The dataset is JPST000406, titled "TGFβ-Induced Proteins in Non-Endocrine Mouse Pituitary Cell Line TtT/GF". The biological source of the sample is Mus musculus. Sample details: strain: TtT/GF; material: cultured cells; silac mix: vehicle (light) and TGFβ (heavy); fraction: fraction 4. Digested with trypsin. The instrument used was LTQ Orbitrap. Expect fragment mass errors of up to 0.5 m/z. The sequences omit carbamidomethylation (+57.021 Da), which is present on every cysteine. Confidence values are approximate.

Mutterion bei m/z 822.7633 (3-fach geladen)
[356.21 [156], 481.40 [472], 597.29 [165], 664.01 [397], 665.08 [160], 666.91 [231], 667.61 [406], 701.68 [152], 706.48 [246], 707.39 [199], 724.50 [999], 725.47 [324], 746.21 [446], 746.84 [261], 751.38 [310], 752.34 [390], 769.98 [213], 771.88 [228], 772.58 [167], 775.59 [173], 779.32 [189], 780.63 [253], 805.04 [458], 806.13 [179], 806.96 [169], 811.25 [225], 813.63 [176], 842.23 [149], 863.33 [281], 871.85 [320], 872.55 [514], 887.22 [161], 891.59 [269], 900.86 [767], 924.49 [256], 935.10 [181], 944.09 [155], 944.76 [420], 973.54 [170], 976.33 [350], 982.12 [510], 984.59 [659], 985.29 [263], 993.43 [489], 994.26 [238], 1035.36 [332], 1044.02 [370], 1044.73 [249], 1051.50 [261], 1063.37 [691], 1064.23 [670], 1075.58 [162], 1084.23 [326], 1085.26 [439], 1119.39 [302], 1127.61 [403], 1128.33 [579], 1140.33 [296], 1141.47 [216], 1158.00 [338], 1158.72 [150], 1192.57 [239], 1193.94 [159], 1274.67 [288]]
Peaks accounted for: 481.40 [y4]; 667.61 [y6 +SV]; 724.50 [y7 +G]; 597.29 [y11++]; 664.01 [y12++ +K[Label:13C(6)]]; 771.88 [y14++ +SE]; 982.12 [y17++ +YQE]; 1127.61 [y19++ +QY]; 752.34 [y19+++]; 924.49 [b7]; 1274.67 [b10 +SEK[Label:13C(6)]]; 944.09 [b16++]; 1044.02 [b18++ +VT]; 1158.00 [b20++ +VQ]; 706.48 [y7-H2O]; 935.10 [b16-H2O++]; 891.59 [b15-H2O++ or y16-H2O++]; 900.86 [y16++ or b15++]; 725.47 [y7 iso1]
Best hit: VLQYYQESEK[Label:13C(6)]PEELGSVTVQK[Label:13C(6)]
Confidence: high
Formula: C97[13C]12H172N26O38
Theoretical neutral mass: 2465.2728 Da
Mass error: -1.9 ppm
Share of listed intensity explained: 35%
Bonds covered: 11 of 20
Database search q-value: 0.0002
Source protein: Mitochondrial carrier homolog 2 (Mtch2, Q791V5)
Species: Mus musculus
Measured neutral mass: 2465.268 Da